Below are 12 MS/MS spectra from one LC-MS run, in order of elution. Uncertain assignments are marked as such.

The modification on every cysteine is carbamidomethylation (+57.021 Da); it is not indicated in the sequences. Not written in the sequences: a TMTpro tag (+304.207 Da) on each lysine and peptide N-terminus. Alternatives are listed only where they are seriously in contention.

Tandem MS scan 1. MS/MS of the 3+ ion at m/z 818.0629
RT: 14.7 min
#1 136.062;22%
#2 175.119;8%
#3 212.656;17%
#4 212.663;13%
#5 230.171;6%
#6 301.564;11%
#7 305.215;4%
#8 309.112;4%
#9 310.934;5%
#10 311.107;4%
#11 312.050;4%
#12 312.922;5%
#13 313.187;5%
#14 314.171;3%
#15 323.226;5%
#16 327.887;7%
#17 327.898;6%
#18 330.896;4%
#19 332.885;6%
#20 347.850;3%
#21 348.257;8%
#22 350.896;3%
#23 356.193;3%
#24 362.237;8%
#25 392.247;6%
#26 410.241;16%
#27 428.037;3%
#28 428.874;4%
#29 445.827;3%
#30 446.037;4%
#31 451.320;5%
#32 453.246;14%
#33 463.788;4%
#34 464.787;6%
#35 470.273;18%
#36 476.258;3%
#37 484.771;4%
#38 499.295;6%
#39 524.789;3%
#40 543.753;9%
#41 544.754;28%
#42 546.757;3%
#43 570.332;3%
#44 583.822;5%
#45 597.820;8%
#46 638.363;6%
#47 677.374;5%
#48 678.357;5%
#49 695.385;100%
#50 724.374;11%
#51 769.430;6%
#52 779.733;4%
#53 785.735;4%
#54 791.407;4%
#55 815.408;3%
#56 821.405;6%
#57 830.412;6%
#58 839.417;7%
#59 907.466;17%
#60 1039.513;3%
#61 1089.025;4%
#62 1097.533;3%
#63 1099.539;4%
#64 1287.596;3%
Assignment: GHAGGQRPEPSS[Phospho]PDGPAPPTR
Estimated confidence: probable
Other candidates: GHAGGQRPEPS[Phospho]SPDGPAPPTR (outside chance)
Monoisotopic mass: 2451.1617 Da; Order not shown by the fragments: G4-R7, P8-E9, P10-S12, P13-D14, P16-A17, P18-T20
Peak labels, assuming the first: 175.119 -> y1+; 470.273 -> y4+; 638.363 -> y6+; 695.385 -> y7+; 907.466 -> y9+; 362.237 -> b1+; 499.295 -> b2+; 570.332 -> b3+; 484.771 -> b7++; 597.820 -> b9++; 356.193 -> y3-NH3+; 453.246 -> y4-NH3+; 677.374 -> y7-H2O+; 678.357 -> y7-NH3+; 476.258 -> b7-NH3++; 524.789 -> b8-NH3++; 724.374 -> b12-H3PO4++; 830.412 -> b14-H3PO4++; 305.215 -> whole tag

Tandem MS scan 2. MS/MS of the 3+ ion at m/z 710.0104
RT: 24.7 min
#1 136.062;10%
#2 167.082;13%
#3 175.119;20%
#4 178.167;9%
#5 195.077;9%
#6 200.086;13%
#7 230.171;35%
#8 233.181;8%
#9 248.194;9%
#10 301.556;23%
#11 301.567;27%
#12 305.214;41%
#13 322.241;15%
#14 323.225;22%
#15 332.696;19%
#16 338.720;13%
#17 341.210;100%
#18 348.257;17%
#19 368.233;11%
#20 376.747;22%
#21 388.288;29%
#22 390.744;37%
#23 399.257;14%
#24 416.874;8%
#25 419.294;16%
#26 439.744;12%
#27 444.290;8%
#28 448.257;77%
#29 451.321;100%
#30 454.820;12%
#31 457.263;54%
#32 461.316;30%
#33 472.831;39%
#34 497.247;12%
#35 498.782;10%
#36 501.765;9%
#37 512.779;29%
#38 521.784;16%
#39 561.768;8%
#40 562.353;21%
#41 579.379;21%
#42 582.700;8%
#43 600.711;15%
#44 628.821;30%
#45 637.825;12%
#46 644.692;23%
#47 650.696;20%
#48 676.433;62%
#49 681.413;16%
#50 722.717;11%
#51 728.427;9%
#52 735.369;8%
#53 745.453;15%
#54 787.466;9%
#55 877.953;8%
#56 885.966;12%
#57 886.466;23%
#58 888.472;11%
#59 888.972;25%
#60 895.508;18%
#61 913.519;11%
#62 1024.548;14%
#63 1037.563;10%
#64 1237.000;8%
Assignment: RHT[Phospho]VDEYS[Phospho]PQK
Estimated confidence: secure
Monoisotopic mass: 2127.0048 Da; Order not shown by the fragments: H2-D5, Y7-S8
Peak labels: 451.321 -> y1+; 579.379 -> y2+; 676.433 -> y3+; 338.720 -> y3++; 461.316 -> b1+; 497.247 -> b5++; 561.768 -> b6++; 562.353 -> y2-NH3+; 745.453 -> y4-H3PO4+; 1037.563 -> y6-H3PO4+; 681.413 -> b3-H3PO4+; 341.210 -> b3-H3PO4++; 390.744 -> b4-H3PO4++; 895.508 -> b5-H3PO4+; 448.257 -> b5-H3PO4++; 1024.548 -> b6-H3PO4+; 512.779 -> b6-H3PO4++; 305.214 -> whole tag

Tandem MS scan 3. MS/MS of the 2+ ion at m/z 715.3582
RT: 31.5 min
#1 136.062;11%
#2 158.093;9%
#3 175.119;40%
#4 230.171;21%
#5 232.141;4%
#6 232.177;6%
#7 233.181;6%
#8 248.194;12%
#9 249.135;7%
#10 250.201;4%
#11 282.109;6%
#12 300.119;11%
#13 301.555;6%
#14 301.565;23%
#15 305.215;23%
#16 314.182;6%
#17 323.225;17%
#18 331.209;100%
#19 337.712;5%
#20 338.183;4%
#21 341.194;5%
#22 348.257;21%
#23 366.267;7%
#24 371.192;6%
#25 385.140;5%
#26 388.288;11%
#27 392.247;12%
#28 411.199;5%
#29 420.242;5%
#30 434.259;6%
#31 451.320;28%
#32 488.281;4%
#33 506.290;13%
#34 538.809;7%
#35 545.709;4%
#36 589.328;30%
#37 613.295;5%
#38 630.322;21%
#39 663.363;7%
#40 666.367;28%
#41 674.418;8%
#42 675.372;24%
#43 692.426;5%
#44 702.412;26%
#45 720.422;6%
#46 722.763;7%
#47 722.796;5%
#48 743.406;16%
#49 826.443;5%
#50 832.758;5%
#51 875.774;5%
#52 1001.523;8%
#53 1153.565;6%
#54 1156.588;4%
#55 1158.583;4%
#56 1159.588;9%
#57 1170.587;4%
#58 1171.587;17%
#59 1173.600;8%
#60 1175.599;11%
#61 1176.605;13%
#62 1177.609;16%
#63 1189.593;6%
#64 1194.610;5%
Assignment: SNT[Phospho]LPSDVGR
Estimated confidence: secure
Monoisotopic mass: 1428.6935 Da; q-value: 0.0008; Order not shown by the fragments: P5-D7
Peak labels: 175.119 -> y1+; 232.141 -> y2+; 331.209 -> y3+; 630.322 -> y6+; 743.406 -> y7+; 392.247 -> b1+; 506.290 -> b2+; 158.093 -> y1-NH3+; 314.182 -> y3-NH3+; 613.295 -> y6-NH3+; 826.443 -> y8-H3PO4+; 488.281 -> b2-H2O+; 589.328 -> b3-H3PO4+; 702.412 -> b4-H3PO4+; 1001.523 -> b7-H3PO4+; 666.367 -> parent-H3PO4++; 282.109 -> internal PSD-H2O; 300.119 -> internal PSD; 305.215 -> whole tag

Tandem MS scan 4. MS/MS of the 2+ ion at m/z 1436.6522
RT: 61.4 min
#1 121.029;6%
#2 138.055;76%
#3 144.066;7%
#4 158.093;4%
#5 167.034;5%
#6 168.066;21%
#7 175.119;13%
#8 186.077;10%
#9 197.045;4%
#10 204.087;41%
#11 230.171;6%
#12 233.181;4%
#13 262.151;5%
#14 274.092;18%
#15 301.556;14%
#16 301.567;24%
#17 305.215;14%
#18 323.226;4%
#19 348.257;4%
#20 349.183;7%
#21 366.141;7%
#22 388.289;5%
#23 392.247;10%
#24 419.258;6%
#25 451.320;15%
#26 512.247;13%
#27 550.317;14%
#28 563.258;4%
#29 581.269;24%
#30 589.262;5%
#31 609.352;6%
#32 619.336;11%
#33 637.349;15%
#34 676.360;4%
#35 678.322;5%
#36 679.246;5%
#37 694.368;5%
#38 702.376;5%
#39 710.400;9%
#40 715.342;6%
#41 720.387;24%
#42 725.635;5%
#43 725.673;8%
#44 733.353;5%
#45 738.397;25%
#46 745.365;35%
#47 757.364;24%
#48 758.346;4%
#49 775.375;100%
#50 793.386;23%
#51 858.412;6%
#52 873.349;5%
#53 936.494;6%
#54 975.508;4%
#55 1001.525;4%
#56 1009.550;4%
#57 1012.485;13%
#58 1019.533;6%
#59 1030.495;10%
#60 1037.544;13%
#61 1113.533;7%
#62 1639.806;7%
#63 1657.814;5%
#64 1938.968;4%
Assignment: SGTSTPTTPGSTAIT[Phospho]PGTPPS[Phospho]YSSR
Estimated confidence: uncertain
Other candidates: SGTSTPTTPGS[Phospho]TAITPGTPPS[Phospho]YSSR (outside chance); SGTSTPTT[Phospho]PGSTAITPGTPPS[Phospho]YSSR (outside chance); SGTSTPTTPGST[Phospho]AITPGTPPS[Phospho]YSSR (outside chance)
Peak labels, assuming the first: 175.119 -> y1+; 262.151 -> y2+; 349.183 -> y3+; 512.247 -> y4+; 679.246 -> y5+; 873.349 -> y7+; 392.247 -> b1+; 550.317 -> b3+; 637.349 -> b4+; 738.397 -> b5+; 936.494 -> b7+; 1037.544 -> b8+; 158.093 -> y1-NH3+; 581.269 -> y5-H3PO4+; 678.322 -> y6-H3PO4+; 775.375 -> y7-H3PO4+; 1030.495 -> y10-H3PO4+; 619.336 -> b4-H2O+; 720.387 -> b5-H2O+; 1019.533 -> b8-H2O+; 609.352 -> a4+; 710.400 -> a5+; 1009.550 -> a8+; 366.141 -> internal AIT[Phospho]; 305.215 -> whole tag

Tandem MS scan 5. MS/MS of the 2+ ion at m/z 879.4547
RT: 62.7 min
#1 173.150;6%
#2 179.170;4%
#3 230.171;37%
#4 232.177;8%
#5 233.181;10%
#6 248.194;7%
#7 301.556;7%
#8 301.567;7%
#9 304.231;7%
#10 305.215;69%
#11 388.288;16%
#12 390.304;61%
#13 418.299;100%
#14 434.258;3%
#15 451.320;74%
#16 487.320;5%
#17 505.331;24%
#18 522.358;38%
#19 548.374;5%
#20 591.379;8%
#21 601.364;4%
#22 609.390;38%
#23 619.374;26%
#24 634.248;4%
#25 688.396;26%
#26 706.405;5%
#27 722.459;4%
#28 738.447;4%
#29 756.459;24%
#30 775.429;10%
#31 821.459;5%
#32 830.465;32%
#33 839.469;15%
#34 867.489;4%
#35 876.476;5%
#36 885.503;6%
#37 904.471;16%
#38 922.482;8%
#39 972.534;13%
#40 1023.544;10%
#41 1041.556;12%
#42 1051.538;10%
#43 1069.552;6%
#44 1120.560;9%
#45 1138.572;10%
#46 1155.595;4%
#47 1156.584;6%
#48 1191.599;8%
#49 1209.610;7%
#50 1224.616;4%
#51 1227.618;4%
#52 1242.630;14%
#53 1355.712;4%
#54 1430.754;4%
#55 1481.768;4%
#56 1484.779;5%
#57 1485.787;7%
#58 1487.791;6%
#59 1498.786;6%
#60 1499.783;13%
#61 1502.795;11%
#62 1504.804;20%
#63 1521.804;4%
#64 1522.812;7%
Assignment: ISNS[Phospho]SEFSAK
Estimated confidence: uncertain
Other candidates: ISNSS[Phospho]EFSAK (outside chance)
Peak labels, assuming the first: 451.320 -> y1+; 522.358 -> y2+; 609.390 -> y3+; 756.459 -> y4+; 885.503 -> y5+; 972.534 -> y6+; 418.299 -> b1+; 505.331 -> b2+; 619.374 -> b3+; 738.447 -> y4-H2O+; 867.489 -> y5-H2O+; 1041.556 -> y7-H3PO4+; 1155.595 -> y8-H3PO4+; 1242.630 -> y9-H3PO4+; 487.320 -> b2-H2O+; 601.364 -> b3-H2O+; 688.396 -> b4-H3PO4+; 775.429 -> b5-H3PO4+; 904.471 -> b6-H3PO4+; 1051.538 -> b7-H3PO4+; 1138.572 -> b8-H3PO4+; 1209.610 -> b9-H3PO4+; 390.304 -> a1+; 591.379 -> a3+; 830.465 -> parent-H3PO4++; 305.215 -> whole tag

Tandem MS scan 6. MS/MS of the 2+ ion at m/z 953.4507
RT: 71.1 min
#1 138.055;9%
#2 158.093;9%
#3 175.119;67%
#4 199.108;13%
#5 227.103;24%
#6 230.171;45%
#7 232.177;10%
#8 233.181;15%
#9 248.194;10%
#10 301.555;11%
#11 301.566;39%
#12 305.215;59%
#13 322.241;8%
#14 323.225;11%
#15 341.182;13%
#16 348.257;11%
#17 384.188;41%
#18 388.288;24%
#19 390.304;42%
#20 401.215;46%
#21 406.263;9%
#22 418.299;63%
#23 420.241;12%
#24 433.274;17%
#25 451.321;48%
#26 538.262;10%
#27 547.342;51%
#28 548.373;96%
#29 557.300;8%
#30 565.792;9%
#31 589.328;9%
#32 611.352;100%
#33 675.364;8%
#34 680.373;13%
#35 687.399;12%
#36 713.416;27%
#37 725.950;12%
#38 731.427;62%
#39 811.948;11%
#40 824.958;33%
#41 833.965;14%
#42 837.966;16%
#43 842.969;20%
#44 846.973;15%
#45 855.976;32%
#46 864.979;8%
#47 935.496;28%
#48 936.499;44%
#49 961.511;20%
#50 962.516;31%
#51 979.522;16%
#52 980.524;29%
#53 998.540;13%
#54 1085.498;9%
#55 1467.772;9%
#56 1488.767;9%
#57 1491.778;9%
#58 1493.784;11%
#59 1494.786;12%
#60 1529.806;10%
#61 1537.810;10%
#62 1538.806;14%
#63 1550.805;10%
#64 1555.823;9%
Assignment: LETT[Phospho]PTTS[Phospho]PLPER
Estimated confidence: probable
Other candidates: LET[Phospho]TPTTS[Phospho]PLPER (outside chance)
Monoisotopic mass: 1904.8858 Da; Order not shown by the fragments: T3-S8, P9-L10, P11-E12
Peak labels, assuming the first: 175.119 -> y1+; 401.215 -> y3+; 611.352 -> y5+; 418.299 -> b1+; 547.342 -> b2+; 158.093 -> y1-NH3+; 384.188 -> y3-NH3+; 680.373 -> y6-H3PO4+; 979.522 -> y9-H3PO4+; 731.427 -> b4-H3PO4+; 390.304 -> a1+; 305.215 -> whole tag

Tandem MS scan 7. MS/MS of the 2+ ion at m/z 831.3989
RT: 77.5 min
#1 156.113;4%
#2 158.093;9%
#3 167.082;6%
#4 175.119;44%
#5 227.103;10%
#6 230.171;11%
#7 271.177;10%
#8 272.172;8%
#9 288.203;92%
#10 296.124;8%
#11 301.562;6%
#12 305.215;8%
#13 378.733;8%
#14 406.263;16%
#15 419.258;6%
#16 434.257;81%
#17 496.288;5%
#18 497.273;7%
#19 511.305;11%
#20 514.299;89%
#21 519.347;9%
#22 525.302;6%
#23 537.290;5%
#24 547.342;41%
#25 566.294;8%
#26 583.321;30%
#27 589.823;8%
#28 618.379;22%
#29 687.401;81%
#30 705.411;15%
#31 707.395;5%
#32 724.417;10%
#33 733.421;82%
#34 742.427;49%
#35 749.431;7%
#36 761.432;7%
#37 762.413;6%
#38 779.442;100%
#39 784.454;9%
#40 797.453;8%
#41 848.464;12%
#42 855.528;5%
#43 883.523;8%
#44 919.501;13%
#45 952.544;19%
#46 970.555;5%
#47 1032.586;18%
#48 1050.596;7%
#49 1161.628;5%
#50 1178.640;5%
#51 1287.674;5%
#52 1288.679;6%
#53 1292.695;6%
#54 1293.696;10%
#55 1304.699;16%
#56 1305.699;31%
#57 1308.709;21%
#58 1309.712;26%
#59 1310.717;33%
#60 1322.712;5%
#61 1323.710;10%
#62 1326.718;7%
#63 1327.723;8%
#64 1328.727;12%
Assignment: ELAS[Phospho]PVS[Phospho]PELR
Estimated confidence: secure
Monoisotopic mass: 1660.7799 Da; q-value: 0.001; Order not shown by the fragments: S4-S7, P8-E9
Peak labels: 175.119 -> y1+; 288.203 -> y2+; 514.299 -> y4+; 434.257 -> b1+; 547.342 -> b2+; 618.379 -> b3+; 158.093 -> y1-NH3+; 271.177 -> y2-NH3+; 496.288 -> y4-H2O+; 497.273 -> y4-NH3+; 583.321 -> y5-H3PO4+; 779.442 -> y7-H3PO4+; 687.401 -> b4-H3PO4+; 784.454 -> b5-H3PO4+; 883.523 -> b6-H3PO4+; 406.263 -> a1+; 519.347 -> a2+; 227.103 -> internal PE; 305.215 -> whole tag

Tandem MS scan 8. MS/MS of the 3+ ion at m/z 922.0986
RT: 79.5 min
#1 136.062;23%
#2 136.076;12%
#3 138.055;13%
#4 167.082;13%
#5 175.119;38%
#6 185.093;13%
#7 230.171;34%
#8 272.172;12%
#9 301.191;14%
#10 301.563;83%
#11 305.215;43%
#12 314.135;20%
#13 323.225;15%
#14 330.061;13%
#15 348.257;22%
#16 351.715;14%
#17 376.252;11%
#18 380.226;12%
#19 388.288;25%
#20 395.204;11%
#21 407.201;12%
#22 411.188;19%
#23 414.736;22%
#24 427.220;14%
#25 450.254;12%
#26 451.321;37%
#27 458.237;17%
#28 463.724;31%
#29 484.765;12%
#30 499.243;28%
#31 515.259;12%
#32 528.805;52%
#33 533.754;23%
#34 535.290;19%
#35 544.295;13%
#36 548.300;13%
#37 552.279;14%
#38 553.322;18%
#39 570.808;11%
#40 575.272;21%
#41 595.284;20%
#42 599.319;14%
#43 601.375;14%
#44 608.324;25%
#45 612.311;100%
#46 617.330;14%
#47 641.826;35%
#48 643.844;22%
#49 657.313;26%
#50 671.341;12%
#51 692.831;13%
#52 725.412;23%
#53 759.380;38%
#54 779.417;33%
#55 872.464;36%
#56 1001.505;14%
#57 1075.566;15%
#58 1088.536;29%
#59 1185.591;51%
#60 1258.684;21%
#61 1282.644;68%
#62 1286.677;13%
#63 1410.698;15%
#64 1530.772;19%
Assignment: ARS[Phospho]TGS[Phospho]ASTAGAPPSELFPGPGER
Estimated confidence: probable
Monoisotopic mass: 2763.2591 Da; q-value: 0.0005; Order not shown by the fragments: R2-A10, G11-A12, P21-E23
Peak labels: 175.119 -> y1+; 458.237 -> y4+; 515.259 -> y5+; 612.311 -> y6+; 759.380 -> y7+; 872.464 -> y8+; 1001.505 -> y9+; 1088.536 -> y10+; 1185.591 -> y11+; 1282.644 -> y12+; 641.826 -> y12++; 1410.698 -> y14+; 376.252 -> b1+; 595.284 -> y6-NH3+; 601.375 -> b3-H3PO4+; 301.191 -> b3-H3PO4++; 351.715 -> b4-H3PO4++; 380.226 -> b5-H3PO4++; 463.724 -> b6-H3PO4++; 499.243 -> b7-H3PO4++; 657.313 -> b11-H3PO4++; 692.831 -> b12-H3PO4++; 348.257 -> a1+; 167.082 -> internal PS-H2O; 185.093 -> internal PS; 314.135 -> internal PSE; 411.188 -> internal PPSE; 427.220 -> internal PSEL; 671.341 -> internal PPSELF; 305.215 -> whole tag

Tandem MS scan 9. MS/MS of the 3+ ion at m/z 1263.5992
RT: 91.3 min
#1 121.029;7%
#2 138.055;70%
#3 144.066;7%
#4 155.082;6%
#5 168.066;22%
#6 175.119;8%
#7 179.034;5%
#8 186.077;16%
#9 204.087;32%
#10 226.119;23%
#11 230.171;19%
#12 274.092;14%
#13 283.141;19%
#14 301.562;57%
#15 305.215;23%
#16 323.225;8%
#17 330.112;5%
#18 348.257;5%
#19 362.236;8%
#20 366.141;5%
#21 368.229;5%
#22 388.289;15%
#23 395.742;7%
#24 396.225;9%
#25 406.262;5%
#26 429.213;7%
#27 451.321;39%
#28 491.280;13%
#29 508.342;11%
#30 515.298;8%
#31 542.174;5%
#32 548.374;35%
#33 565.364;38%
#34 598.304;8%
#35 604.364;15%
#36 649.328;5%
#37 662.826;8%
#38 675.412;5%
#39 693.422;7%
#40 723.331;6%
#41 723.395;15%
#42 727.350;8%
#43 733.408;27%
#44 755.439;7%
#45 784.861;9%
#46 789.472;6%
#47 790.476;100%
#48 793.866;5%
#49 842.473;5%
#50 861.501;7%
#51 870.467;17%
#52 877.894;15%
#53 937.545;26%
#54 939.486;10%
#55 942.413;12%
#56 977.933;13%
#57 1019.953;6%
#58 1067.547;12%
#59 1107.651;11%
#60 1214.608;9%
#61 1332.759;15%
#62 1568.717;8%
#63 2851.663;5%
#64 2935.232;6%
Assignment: GELEHS[Phospho]QQEEDGEEAM[Oxidation]VGTPQGLFPQGGK
Estimated confidence: secure
Monoisotopic mass: 3787.7534 Da; Order not shown by the fragments: S6-T19, P20-Q21, G22-L23
Peak labels: 451.321 -> y1+; 508.342 -> y2+; 565.364 -> y3+; 693.422 -> y4+; 790.476 -> y5+; 395.742 -> y5++; 937.545 -> y6+; 1107.651 -> y8+; 1332.759 -> y10+; 362.236 -> b1+; 491.280 -> b2+; 604.364 -> b3+; 733.408 -> b4+; 870.467 -> b5+; 675.412 -> y4-H2O+; 939.486 -> b6-H3PO4+; 1067.547 -> b7-H3PO4+; 598.304 -> b8-H3PO4++; 662.826 -> b9-H3PO4++; 727.350 -> b10-H3PO4++; 1568.717 -> b11-H3PO4+; 784.861 -> b11-H3PO4++; 877.894 -> b13-H3PO4++; 942.413 -> b14-H3PO4++; 977.933 -> b15-H3PO4++; 842.473 -> a5+; 226.119 -> internal PQ; 283.141 -> internal PQG; 396.225 -> internal PQGL; 305.215 -> whole tag

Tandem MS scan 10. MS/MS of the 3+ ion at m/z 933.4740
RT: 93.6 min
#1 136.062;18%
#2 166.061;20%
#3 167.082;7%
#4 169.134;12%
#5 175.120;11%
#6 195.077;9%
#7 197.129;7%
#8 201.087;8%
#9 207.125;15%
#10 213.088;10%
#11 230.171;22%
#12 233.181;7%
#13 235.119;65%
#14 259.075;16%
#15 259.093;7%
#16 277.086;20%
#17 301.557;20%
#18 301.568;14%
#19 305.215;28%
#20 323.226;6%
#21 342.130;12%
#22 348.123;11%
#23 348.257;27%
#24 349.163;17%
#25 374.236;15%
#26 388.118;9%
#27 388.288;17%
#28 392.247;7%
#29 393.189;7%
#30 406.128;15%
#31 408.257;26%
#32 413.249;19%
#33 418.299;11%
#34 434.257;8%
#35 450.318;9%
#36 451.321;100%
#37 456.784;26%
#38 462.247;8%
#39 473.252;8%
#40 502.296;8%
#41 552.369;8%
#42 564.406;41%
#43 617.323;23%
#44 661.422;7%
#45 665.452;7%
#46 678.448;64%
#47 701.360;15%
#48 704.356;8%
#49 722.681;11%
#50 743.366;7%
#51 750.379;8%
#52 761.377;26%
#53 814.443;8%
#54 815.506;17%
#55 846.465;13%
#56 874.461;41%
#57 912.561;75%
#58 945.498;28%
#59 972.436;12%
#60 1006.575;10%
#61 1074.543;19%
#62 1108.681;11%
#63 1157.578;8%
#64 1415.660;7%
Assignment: S[Phospho]QDSGIAEM[Oxidation]EELPVPHNIK
Estimated confidence: probable
Other candidates: SQDS[Phospho]GIAEM[Oxidation]EELPVPHNIK (outside chance)
Monoisotopic mass: 2797.3855 Da; Order not shown by the fragments: S1-I6, A7-L12, P13-V14
Peak labels, assuming the first: 451.321 -> y1+; 564.406 -> y2+; 678.448 -> y3+; 815.506 -> y4+; 408.257 -> y4++; 912.561 -> y5+; 456.784 -> y5++; 1108.681 -> y7+; 972.436 -> b6+; 661.422 -> y3-NH3+; 502.296 -> b2-H3PO4+; 617.323 -> b3-H3PO4+; 704.356 -> b4-H3PO4+; 761.377 -> b5-H3PO4+; 874.461 -> b6-H3PO4+; 945.498 -> b7-H3PO4+; 1074.543 -> b8-H3PO4+; 169.134 -> internal PV-CO; 197.129 -> internal PV; 201.087 -> internal AE; 207.125 -> internal PH-CO; 235.119 -> internal PH; 259.075 -> internal EM[Oxidation]-H2O; 259.093 -> internal EE; 277.086 -> internal EM[Oxidation]; 348.123 -> internal AEM[Oxidation]; 349.163 -> internal PHN; 388.118 -> internal EM[Oxidation]E-H2O; 406.128 -> internal EM[Oxidation]E; 462.247 -> internal PHNI; 305.215 -> whole tag

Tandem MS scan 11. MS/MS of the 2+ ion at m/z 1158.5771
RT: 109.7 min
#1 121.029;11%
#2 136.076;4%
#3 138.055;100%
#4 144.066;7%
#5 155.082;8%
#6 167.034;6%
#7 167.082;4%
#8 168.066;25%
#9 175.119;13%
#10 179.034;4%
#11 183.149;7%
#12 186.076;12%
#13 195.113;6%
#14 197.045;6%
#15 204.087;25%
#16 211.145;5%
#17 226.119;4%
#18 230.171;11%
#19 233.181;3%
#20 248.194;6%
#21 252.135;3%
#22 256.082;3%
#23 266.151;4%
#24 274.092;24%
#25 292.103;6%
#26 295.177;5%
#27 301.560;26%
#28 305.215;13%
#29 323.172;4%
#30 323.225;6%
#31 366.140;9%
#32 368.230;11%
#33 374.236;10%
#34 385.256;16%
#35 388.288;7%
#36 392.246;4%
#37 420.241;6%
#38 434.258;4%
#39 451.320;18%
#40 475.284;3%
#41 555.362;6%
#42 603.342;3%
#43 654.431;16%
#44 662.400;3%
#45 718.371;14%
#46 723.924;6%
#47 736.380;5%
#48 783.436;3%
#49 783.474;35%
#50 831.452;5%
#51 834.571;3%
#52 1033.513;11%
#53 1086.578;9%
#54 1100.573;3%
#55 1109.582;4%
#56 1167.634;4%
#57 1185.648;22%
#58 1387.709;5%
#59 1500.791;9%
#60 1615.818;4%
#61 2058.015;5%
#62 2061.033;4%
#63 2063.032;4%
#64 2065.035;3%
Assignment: ST[Phospho]QDLSDVSTDEVGIPLR
Estimated confidence: uncertain
Other candidates: S[Phospho]TQDLSDVSTDEVGIPLR (outside chance)
Peak labels, assuming the first: 175.119 -> y1+; 385.256 -> y3+; 555.362 -> y5+; 654.431 -> y6+; 783.474 -> y7+; 1086.578 -> y10+; 1185.648 -> y11+; 1387.709 -> y13+; 1500.791 -> y14+; 1615.818 -> y15+; 392.246 -> b1+; 368.230 -> y3-NH3+; 1167.634 -> y11-H2O+; 475.284 -> b2-H3PO4+; 603.342 -> b3-H3PO4+; 718.371 -> b4-H3PO4+; 831.452 -> b5-H3PO4+; 1033.513 -> b7-H3PO4+; 1109.582 -> parent-H3PO4++; 305.215 -> whole tag

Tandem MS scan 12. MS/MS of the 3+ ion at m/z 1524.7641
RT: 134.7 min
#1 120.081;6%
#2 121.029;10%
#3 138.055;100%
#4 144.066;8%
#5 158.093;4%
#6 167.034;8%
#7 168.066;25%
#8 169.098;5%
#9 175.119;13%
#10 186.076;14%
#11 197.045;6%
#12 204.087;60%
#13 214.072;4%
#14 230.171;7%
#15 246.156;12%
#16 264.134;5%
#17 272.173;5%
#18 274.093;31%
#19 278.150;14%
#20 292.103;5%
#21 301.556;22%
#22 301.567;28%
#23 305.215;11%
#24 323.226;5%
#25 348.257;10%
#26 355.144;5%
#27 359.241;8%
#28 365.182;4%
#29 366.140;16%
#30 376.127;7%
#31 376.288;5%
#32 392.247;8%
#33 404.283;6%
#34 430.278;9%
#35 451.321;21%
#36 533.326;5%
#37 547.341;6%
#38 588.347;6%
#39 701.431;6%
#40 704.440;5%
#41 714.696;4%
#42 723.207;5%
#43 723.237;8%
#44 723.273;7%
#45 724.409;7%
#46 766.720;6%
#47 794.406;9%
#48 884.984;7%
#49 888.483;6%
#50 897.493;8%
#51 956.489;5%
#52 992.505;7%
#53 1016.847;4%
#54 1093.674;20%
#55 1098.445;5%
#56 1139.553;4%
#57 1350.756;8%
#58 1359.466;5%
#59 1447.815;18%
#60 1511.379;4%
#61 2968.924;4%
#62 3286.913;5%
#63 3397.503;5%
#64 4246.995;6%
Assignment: VECTPTPIAPSM[Oxidation]LPAFS[Phospho]PAPPTPPTS[Phospho]PPCPPVVLSAAIAR
Estimated confidence: outside chance
Other candidates: VECTPTPIAPSM[Oxidation]LPAFSPAPPT[Phospho]PPTS[Phospho]PPCPPVVLSAAIAR (outside chance); VECTPTPIAPSM[Oxidation]LPAFS[Phospho]PAPPT[Phospho]PPTSPPCPPVVLSAAIAR (outside chance); VECTPTPIAPS[Phospho]M[Oxidation]LPAFSPAPPTPPTS[Phospho]PPCPPVVLSAAIAR (outside chance)
Peak labels, assuming the first: 175.119 -> y1+; 246.156 -> y2+; 359.241 -> y3+; 430.278 -> y4+; 588.347 -> y6+; 701.431 -> y7+; 1093.674 -> y11+; 547.341 -> y11++; 1350.756 -> y13+; 1447.815 -> y14+; 724.409 -> y14++; 404.283 -> b1+; 533.326 -> b2+; 794.406 -> b4+; 992.505 -> b6+; 158.093 -> y1-NH3+; 376.288 -> a1+; 355.144 -> internal PPC; 120.081 -> immonium F; 305.215 -> whole tag

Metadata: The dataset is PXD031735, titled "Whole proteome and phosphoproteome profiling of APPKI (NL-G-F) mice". The sample comes from Mus musculus. Recorded for this sample: material: brain. Protease for the digest: trypsin. Peptides were fragmented with HCD and the spectra were recorded on Q Exactive HF.